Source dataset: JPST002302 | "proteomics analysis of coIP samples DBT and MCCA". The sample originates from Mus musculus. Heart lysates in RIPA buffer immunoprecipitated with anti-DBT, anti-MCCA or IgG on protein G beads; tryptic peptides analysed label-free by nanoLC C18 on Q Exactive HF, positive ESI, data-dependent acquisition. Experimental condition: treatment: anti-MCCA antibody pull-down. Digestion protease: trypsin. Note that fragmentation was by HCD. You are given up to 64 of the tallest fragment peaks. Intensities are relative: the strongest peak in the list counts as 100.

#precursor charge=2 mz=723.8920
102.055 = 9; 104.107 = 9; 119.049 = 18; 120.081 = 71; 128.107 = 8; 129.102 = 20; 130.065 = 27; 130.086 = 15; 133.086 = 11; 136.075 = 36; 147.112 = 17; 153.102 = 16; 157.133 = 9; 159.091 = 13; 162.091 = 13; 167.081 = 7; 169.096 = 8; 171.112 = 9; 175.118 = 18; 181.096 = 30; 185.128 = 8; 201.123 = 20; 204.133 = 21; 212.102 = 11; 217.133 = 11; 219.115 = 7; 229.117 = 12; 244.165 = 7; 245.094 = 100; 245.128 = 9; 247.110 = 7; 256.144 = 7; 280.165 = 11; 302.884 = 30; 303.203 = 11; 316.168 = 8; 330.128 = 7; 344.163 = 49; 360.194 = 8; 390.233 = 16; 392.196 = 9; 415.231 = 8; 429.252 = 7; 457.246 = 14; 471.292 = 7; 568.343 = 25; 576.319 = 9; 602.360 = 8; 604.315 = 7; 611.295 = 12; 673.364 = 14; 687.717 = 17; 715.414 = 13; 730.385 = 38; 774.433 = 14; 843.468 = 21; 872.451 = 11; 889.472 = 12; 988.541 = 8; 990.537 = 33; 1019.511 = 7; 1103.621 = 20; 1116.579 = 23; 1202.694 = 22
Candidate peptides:
  PM[Oxidation]VLFLGPWSVGK [75%]
  P[Oxidation]MVLFLGPWSVGK [20%]
From protein: Sarcalumenin (Srl, Q7TQ48)
Location: 93-105
Taxon: Mus musculus
Neutral mass: 1445.769 Da
Assigned peaks, assuming the first:
147.112	y1
204.133	y2
303.203	y3
390.233	y4
673.364	y6
730.385	y7
843.468	y8
990.537	y9
1103.621	y10
1202.694	y11
245.094	b2
344.163	b3
457.246	b4
604.315	b5
129.102	y1-H2O
130.086	y1-NH3
181.096	b2-CH4SO
280.165	b3-CH4SO
316.168	a3
429.252	a4
576.319	a5
171.112	int. LG
219.115	int. M[Oxidation]V-CO
247.110	int. M[Oxidation]V
360.194	int. M[Oxidation]VL
415.231	int. FLGP
120.081	Imm-F
159.091	Imm-W